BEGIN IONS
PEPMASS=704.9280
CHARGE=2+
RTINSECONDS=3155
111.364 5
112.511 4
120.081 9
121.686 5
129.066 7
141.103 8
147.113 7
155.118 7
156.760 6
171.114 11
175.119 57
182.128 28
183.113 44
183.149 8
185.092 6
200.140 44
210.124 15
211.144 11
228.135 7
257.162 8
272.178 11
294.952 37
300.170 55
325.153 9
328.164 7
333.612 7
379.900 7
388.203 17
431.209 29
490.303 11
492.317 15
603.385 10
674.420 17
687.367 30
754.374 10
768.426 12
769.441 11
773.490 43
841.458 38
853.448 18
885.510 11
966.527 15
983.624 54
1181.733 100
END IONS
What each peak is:
175.119  y1 +R
490.303  y4 +TIT
603.385  y5 +I
674.420  y6 +A
773.490  y7 +V
983.624  y9 +PL
492.317  y9²⁺
1181.733  y11 +PT
228.135  b2 +QV
210.124  b2-H2O
200.140  a2
171.114  VA internal
183.149  PL-CO internal
211.144  PL internal
Call: QVPTPLVAITITR (confidence 99%)
Mods: none | Calculated mass: 1407.8449 Da | Error: -2.5 ppm | Share of listed intensity explained: 46% | Protein match: C3a anaphylatoxin chemotactic receptor (C3AR1, Q16581) | Taxon: Homo sapiens | Precursor neutral mass: 1407.841 Da | Residues the ladder does not order: Q1-V2, P3-T4, P5-L6, T10-T12

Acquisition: Sampled organism(s): Homo sapiens. Which fragmentation method? HCD.